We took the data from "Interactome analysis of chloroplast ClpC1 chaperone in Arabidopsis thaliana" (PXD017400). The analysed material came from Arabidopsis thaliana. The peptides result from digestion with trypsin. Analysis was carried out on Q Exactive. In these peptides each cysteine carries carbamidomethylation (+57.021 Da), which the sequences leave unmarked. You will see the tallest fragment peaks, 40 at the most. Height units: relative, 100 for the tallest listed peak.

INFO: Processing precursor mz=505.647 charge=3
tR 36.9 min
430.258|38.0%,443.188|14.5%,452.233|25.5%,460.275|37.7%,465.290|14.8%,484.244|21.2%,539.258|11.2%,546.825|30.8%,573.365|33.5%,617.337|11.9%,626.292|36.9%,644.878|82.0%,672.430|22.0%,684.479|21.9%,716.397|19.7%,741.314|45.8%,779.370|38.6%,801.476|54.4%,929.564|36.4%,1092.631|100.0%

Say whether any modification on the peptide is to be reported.
Nope.

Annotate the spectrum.
460.275 y4, 573.365 y5, 672.430 y6, 801.476 y7, 929.564 y8, 465.290 y8++, 1092.631 y9, 546.825 y9++, 644.878 y11++, 430.258 y11+++, 716.397 int(PVYKEV)

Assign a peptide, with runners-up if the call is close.
ILPVYKEVIAELK - almost certain, 99%